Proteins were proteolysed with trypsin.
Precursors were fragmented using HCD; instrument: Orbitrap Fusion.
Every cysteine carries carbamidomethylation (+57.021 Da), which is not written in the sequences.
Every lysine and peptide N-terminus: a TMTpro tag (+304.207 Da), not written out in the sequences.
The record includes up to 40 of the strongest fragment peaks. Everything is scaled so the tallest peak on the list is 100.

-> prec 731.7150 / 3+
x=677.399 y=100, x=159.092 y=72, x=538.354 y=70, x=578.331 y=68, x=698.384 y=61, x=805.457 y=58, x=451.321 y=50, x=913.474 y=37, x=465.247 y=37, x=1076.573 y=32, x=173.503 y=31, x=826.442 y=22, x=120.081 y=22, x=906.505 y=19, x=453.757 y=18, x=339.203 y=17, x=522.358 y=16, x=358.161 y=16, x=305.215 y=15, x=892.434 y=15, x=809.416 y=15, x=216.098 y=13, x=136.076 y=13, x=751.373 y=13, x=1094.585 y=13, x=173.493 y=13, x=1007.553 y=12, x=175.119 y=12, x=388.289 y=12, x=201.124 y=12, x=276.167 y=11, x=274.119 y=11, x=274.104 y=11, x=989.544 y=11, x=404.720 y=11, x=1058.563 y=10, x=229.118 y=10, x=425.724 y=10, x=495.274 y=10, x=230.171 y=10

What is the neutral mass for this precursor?
2192.123 Da, found by subtracting 1.00728 from the m/z and multiplying the difference by 3.

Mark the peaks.
451.321 [y1], 538.354 [y2], 698.384 [y3], 826.442 [y4], 913.474 [y5], 465.247 [b1], 578.331 [b2], 677.399 [b3], 805.457 [b4], 906.505 [b5], 1007.553 [b6], 1094.585 [b7], 809.416 [y4-NH3], 404.720 [y4-H2O^2+], 989.544 [b6-H2O], 1076.573 [b7-H2O], 216.098 [int. SQ], 274.119 [int. SW], 159.092 [W immonium], 305.215 [cleaved tag]

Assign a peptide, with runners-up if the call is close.
CIVQTTSWSQCSK
Probability correct: 0.99

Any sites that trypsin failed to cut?
No.

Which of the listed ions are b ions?
b1, b2, b3, b4, b5, b6 and b7.

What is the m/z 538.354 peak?
m/z 538.354 is assigned as y2, that is, the last 2 residues (SK), charge 1+.